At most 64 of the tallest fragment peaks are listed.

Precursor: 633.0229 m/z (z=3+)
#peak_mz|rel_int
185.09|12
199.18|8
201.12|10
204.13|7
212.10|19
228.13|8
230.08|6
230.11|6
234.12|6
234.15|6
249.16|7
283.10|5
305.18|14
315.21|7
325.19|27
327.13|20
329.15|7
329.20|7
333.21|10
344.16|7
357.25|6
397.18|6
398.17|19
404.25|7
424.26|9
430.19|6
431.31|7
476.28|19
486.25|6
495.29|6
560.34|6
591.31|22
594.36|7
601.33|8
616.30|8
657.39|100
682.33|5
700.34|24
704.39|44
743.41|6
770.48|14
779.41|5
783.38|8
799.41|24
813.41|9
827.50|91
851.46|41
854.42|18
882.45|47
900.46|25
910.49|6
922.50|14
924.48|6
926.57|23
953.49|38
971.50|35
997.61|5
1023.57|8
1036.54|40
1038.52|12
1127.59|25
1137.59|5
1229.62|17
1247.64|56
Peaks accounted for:
- 234.15: y2
- 333.21: y3
- 560.34: y5
- 657.39: y6
- 329.20: y6(2+)
- 770.48: y7
- 827.50: y8
- 926.57: y9
- 997.61: y10
- 700.34: b7
- 799.41: b8
- 900.46: b9
- 971.50: b10
- 486.25: b10(2+)
- 1127.59: b12
- 682.33: b7-18
- 882.45: b9-18
- 953.49: b10-18
- 249.16: a2
- 201.12: int VT
- 212.10: int PN
- 228.13: int NI
- 230.11: int SAA
- 325.19: int LPN
- 424.26: int PNIV
Peptide call: YIGHSAAVTAVGLPNIVSK
Est. probability: 99%
Calculated monoisotopic mass: 1896.0469 Da | Mass error: -0.0 ppm | Bonds covered: 10 of 18 | From protein: U3 small nucleolar RNA-associated protein 13 (UTP13, Q05946) | Location: 430-448 | Precursor neutral mass: 1896.047 Da

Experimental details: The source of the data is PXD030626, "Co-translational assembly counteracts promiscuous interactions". The specimen is from Saccharomyces cerevisiae. The sample: material: affinity pull-down eluate. Protease used: trypsin. Source instrument: Orbitrap Fusion Lumos. Peaks come from MaxQuant's processed lists, in which most multiply charged fragments are given as 1+.